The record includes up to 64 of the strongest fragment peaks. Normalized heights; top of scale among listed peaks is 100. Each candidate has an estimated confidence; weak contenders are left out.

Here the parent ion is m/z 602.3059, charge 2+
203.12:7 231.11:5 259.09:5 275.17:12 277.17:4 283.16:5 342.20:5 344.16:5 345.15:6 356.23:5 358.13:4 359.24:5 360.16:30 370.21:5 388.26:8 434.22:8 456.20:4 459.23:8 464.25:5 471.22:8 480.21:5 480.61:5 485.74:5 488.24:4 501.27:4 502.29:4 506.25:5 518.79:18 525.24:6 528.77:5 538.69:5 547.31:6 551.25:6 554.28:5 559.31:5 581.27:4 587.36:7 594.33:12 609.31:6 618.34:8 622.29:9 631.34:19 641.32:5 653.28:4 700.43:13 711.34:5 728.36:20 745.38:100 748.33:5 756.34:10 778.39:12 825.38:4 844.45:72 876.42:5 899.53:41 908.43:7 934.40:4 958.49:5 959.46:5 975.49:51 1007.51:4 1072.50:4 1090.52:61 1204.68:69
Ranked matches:
#1 IDMVNDQLAGK, very high
Mods: none; Error: +0.6 ppm; Bond coverage: 7 of 10; Organism: Caulobacter vibrioides; Residues the ladder does not order: D6-Q7, A9-K11
Assigned peaks:
275.17 y3
388.26 y4
631.34 y6
745.38 y7
844.45 y8
975.49 y9
488.24 y9++
1090.52 y10
360.16 b3
459.23 b4
728.36 y7-NH3
1072.50 y10-H2O
231.11 internal-MV
471.22 internal-NDQL

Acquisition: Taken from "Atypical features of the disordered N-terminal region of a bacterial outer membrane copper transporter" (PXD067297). organism=Caulobacter vibrioides NA1000. Peptides were produced with trypsin as the protease. Spectrometer: timsTOF Pro.